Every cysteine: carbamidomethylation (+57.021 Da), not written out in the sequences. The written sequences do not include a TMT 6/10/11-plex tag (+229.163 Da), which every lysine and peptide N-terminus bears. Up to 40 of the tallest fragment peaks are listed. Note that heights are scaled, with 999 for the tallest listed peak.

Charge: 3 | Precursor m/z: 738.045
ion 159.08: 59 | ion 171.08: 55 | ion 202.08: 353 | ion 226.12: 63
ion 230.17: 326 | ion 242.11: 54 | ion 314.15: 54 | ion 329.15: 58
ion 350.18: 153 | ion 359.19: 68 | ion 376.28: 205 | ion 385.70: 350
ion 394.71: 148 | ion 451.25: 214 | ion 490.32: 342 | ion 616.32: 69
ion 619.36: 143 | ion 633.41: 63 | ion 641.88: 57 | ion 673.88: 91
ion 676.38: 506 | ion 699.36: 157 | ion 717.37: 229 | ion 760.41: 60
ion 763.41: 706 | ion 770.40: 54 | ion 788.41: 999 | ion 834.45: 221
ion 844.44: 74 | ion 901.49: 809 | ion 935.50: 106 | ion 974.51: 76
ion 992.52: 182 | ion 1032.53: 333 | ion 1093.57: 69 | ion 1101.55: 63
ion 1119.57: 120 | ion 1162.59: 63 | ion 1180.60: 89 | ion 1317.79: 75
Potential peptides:
* QNSGTALMSTGTASGENK (prob. 99%)
Mods: only the fixed ones; Share of listed intensity explained: 76%; Cleavages seen: 14 of 17; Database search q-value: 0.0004; Source protein: Cell division protein FtsZ (ftsZ, A0AAD1DVK5); Neutral mass: 2211.113 Da; Order not fixed by the main ion series: Q1-G4
Assigned peaks: y1 at 376.28 | y2 at 490.32 | y3 at 619.36 | y4 at 676.38 | y5 at 763.41 | y6 at 834.45 | y7 at 935.50 | y8 at 992.52 | y9 at 1093.57 | y10 at 1180.60 | b4 at 616.32 | b5 at 717.37 | b6 at 788.41 | b7 at 901.49 | b8 at 1032.53 | b9 at 1119.57 | y8-H2O at 974.51 | y10-H2O at 1162.59 | b5-H2O at 699.36 | b6-H2O at 770.40 | b9-H2O at 1101.55 | a6 at 760.41 | int GT at 159.08 | intact tag at 230.17

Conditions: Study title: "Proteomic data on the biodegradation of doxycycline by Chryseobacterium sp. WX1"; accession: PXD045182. Organism of origin: Chryseobacterium sp. P567. A doxycycline-degrading bacterium, Chryseobacterium sp. WX1, was studied to understand the molecular basis of doxycycline degradation. Cells were grown in triplicate in degradation medium with or without doxycycline (50 mg/L) for 24 h, and proteomes were compared by TMT-labelled quantitative proteomics, with the pooled TMT sample fractionated into 14 runs. Recorded for this sample: strain: WX1; material: cells; time: 24 h; medium: doxycycline degradation medium. The peptides result from digestion with trypsin. Instrument: Orbitrap Exploris 480; fragmentation: HCD.